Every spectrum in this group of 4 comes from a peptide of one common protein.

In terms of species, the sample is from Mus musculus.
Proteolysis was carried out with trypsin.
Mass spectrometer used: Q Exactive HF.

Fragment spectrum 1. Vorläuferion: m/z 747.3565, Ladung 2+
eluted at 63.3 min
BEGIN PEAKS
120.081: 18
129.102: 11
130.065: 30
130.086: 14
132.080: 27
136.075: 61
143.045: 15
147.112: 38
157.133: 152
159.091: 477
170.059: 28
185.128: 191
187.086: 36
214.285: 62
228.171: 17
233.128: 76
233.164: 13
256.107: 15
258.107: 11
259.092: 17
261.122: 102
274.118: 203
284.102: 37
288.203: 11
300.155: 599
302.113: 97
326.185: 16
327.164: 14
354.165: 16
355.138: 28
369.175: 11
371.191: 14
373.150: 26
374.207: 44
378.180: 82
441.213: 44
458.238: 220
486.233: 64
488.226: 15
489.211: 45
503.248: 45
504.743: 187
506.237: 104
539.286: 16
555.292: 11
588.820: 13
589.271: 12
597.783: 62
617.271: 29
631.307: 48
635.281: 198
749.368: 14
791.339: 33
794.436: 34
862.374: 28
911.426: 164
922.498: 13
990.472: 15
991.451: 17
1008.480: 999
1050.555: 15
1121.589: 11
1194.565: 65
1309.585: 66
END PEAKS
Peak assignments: 1008.480 [y8], 300.155 [b3], 159.091 [W immonium], 458.238 [a4], 274.118 [DW-CO internal], 635.281 [y5], 185.128 [b2], 504.743 [y8²⁺], 911.426 [y7], 157.133 [a2], 506.237 [y4], 261.122 [PY internal], 302.113 [DW internal], 378.180 [y3], 233.128 [PY-CO internal], 1309.585 [y10], 1194.565 [y9], 486.233 [b4], 597.783 [y9²⁺], 136.075 [Y immonium], 631.307 [PYIEQ internal], 489.211 [y4-NH3], 503.248 [PYIE internal], 374.207 [PYI internal], 147.112 [y1], 791.339 [PYIEQC(cam) internal], 617.271 [y5-H2O], 373.150 [ADW internal], 991.451 [y8-NH3], 488.226 [y4-H2O], 990.472 [y8-H2O], 371.191 [IEQ internal], 130.086 [y1-NH3], 589.271 [y9-NH3²⁺], 129.102 [y1-H2O], 258.107 [EQ internal]
Leading candidate: LADWPYIEQC(cam)AK
P(correct): 99%

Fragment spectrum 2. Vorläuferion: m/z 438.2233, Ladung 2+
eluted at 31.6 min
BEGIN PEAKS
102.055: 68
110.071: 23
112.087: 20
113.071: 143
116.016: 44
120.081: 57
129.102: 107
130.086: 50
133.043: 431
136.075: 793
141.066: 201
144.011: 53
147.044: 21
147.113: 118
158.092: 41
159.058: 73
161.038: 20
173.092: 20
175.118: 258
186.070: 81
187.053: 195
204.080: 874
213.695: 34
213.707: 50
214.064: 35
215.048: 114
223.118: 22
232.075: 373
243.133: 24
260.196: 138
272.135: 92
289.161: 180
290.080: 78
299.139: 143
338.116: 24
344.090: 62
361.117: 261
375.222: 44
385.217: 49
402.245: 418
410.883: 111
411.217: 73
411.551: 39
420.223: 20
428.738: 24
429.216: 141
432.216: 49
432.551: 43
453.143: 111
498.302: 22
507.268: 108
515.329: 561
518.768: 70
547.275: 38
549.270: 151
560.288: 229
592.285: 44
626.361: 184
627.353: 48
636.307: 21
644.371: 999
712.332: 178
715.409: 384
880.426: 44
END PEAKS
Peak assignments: 644.371 [y5], 204.080 [a2], 515.329 [y4], 133.043 [a1], 402.245 [y3], 715.409 [y6], 232.075 [b2], 361.117 [b3], 175.118 [y1], 626.361 [y5-H2O], 289.161 [y2], 429.216 [p-H2O²⁺], 272.135 [y2-NH3], 102.055 [E immonium], 385.217 [y3-NH3], 158.092 [y1-NH3], 214.064 [b2-H2O], 243.133 [EL internal], 498.302 [y4-NH3], 112.087 [R-NH3 immonium]
Leading candidate: C(cam)AELLNR
P(correct): 99%

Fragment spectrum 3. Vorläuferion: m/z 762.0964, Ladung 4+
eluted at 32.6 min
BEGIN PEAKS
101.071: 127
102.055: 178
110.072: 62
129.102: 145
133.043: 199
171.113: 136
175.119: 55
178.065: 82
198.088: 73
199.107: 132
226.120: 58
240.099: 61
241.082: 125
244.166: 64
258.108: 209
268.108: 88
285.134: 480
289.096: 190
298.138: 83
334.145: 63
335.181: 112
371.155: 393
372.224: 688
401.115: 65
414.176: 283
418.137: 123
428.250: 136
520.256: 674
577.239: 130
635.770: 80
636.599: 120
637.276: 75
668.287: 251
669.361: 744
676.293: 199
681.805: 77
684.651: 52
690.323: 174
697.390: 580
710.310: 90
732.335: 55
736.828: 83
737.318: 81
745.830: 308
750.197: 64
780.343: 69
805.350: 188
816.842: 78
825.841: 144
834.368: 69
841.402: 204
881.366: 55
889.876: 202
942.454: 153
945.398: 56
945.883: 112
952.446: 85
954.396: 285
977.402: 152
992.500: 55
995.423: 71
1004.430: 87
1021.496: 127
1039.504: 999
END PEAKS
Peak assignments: 1039.504 [y11], 669.361 [y7], 372.224 [y4], 520.256 [y11²⁺], 285.134 [b2], 371.155 [PTGD internal], 745.830 [b13²⁺], 954.396 [b16²⁺], 414.176 [b3], 258.108 [QE internal], 841.402 [y9], 889.876 [b15²⁺], 133.043 [C(cam) immonium], 289.096 [C(cam)Q internal], 805.350 [b6], 102.055 [E immonium], 690.323 [b5], 942.454 [y10], 977.402 [b8], 129.102 [y1-H2O], 825.841 [b14²⁺], 171.113 [PT-CO internal], 199.107 [PT internal], 577.239 [b4], 1021.496 [y11-H2O], 101.071 [Q immonium], 418.137 [C(cam)QE internal], 636.599 [b16³⁺], 945.883 [b16-NH3²⁺], 335.181 [y7²⁺], 710.310 [b12²⁺], 736.828 [b13-H2O²⁺], 298.138 [PAE internal], 737.318 [b13-NH3²⁺], 816.842 [b14-H2O²⁺], 681.805 [b11²⁺], 995.423 [b17-NH3²⁺], 110.072 [H immonium], 240.099 [QE-H2O internal], 226.120 [PGA internal], 945.398 [b16-H2O²⁺], 881.366 [b15-NH3²⁺]
Leading candidate: FHEYLDGDKQEGAC(cam)QEVPTGDPAEPGAK
P(correct): 99%

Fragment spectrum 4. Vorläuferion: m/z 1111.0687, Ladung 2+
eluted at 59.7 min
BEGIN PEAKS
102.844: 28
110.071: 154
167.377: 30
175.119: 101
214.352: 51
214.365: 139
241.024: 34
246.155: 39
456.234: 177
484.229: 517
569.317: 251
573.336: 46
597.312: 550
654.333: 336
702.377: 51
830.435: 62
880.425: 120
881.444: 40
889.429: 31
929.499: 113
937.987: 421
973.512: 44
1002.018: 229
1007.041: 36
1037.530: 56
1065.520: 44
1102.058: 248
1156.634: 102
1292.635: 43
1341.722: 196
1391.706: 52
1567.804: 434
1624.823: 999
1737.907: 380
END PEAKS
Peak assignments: 1624.823 [y15], 597.312 [b6], 484.229 [b5], 1567.804 [y14], 937.987 [y17²⁺], 1737.907 [y16], 654.333 [b7], 569.317 [a6], 1102.058 [p-H2O²⁺], 1002.018 [y19²⁺], 1341.722 [y12], 456.234 [a5], 110.071 [H immonium], 880.425 [b9], 929.499 [y8], 1156.634 [y10], 175.119 [y1], 830.435 [y7], 1037.530 [y20²⁺], 1391.706 [b14], 702.377 [y6], 573.336 [y5], 973.512 [y18²⁺], 1065.520 [b11], 1292.635 [b13], 246.155 [y2], 889.429 [b17²⁺]
Leading candidate: FAGAHLGPEGQNLVQEEVVAR
P(correct): 99%

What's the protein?
tRNA-dihydrouridine(47) synthase [NAD(P)(+)]-like (Dus3l, Q91XI1).

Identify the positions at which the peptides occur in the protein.
FHEYLDGDKQEGACQEVPTGDPAEPGAK (37-64), FAGAHLGPEGQNLVQEEVVAR (168-188), CAELLNR (364-370), LADWPYIEQCAK (463-474).

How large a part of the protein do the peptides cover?
68 out of 637 residues (11%).